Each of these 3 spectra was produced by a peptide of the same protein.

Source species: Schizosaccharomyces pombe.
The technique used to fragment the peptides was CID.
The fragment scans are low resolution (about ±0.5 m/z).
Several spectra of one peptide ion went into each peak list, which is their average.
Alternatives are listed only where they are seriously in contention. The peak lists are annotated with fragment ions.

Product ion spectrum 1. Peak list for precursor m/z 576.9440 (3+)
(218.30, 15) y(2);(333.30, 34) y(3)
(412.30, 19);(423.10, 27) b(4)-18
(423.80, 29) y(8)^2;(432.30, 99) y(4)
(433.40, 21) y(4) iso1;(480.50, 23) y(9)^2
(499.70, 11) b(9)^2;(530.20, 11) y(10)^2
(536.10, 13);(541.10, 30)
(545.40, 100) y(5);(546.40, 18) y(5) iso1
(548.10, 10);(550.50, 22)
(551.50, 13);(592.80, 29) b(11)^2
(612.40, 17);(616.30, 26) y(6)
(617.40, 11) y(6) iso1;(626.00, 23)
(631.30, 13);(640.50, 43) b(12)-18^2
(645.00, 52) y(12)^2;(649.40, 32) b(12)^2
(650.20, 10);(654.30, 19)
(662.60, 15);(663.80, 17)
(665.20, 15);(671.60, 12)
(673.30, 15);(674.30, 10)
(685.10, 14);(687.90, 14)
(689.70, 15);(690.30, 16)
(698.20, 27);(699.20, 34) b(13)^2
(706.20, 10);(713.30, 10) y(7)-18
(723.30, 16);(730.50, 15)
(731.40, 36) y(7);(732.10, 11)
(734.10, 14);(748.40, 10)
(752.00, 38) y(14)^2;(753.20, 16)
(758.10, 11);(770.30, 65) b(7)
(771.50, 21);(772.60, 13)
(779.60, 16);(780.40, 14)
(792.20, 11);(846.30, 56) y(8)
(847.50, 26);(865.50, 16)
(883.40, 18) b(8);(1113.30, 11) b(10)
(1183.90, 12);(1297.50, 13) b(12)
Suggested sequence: EPDVDDVLDDALVDAK (prob. 99%)

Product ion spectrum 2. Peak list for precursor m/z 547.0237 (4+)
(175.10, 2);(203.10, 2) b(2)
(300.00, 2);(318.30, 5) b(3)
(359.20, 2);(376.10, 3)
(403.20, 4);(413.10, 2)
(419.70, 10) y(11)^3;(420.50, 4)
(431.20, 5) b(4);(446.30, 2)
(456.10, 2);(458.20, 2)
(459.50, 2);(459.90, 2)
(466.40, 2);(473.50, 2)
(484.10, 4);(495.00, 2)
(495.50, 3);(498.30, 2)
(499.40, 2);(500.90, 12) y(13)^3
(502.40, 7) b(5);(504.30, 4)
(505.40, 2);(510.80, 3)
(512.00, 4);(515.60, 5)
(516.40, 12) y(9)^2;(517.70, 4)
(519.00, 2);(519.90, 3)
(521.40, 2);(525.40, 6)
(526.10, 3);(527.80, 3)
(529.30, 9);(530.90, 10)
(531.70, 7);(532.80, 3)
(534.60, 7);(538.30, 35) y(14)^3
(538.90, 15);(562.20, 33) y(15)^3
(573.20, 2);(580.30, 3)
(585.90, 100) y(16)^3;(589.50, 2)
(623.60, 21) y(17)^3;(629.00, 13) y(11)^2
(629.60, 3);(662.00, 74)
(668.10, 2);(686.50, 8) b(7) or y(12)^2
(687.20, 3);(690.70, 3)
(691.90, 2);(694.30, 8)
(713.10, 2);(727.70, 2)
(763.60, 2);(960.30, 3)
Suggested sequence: DSDIAALKDPQNAEDELGKR (prob. 99%)

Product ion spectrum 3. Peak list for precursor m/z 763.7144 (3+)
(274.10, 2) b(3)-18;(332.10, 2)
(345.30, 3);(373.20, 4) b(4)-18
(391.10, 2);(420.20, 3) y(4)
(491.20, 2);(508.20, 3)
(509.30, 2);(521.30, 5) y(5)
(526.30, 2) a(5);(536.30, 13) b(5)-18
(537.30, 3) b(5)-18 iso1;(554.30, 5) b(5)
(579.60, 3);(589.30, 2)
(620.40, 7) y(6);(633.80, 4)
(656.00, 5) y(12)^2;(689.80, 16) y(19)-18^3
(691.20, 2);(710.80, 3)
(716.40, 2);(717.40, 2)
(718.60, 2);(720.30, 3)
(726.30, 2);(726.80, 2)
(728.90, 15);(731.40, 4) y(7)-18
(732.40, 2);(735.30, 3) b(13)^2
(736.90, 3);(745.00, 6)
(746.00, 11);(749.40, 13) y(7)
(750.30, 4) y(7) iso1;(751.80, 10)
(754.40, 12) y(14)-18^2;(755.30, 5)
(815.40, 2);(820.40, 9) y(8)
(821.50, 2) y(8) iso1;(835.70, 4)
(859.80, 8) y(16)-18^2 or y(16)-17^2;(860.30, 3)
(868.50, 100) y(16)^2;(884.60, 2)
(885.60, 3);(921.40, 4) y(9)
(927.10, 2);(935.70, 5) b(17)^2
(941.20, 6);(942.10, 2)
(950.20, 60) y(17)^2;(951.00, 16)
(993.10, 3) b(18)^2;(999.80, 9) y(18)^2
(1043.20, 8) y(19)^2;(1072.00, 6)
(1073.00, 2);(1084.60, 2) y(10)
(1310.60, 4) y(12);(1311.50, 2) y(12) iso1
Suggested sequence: FGSVYPISKPEYTAEVTDASK (prob. 99%)

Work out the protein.
Phosducin-like protein C2A9.09 (SPBC2A9.09, Q9Y7L1).

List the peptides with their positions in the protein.
EPDVDDVLDDALVDAK (23-38), FGSVYPISKPEYTAEVTDASK (86-106), DSDIAALKDPQNAEDELGKR (201-220).

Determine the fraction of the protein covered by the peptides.
Together they cover 57 out of 233 residues (24%).